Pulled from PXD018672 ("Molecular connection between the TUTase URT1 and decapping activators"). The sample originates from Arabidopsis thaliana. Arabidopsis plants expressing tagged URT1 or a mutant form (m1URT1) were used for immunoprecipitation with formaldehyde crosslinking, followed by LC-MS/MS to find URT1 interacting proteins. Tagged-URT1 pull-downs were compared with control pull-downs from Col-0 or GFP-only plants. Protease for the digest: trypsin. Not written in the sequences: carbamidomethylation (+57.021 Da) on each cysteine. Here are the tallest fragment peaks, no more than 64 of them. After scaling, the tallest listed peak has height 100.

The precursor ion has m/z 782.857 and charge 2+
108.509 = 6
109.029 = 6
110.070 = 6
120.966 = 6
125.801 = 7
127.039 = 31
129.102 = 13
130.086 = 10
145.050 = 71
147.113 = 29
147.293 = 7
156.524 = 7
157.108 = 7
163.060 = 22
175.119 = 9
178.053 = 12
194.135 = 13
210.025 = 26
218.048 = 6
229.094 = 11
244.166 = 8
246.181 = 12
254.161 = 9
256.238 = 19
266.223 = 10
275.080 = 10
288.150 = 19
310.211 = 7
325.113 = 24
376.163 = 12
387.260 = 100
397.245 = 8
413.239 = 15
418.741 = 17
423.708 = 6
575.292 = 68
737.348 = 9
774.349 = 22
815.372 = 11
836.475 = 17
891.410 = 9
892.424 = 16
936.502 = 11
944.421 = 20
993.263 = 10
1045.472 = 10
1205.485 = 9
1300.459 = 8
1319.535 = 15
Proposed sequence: RPETAMEETCNVK
Estimated confidence: confident
Mods: only the fixed ones | Molecular formula: C62H105N19O24S2 | Monoisotopic mass: 1563.7021 Da | Intensity explained: 18% | Protein match: 26S proteasome regulatory subunit 8 homolog A (RPT6A, Q9C5U3) | Residues: 10-22 | Measured neutral mass: 1563.699 Da | Stretches of unproven order: R1-P2, E3-E7, T9-C10
What each peak is: 147.11 [y1], 774.35 [p-17(2+)], 944.42 [b8], 1319.54 [b11], 129.10 [y1-18], 246.18 [y2], 815.37 [b7], 130.09 [y1-17], 1205.49 [b10], 254.16 [b2]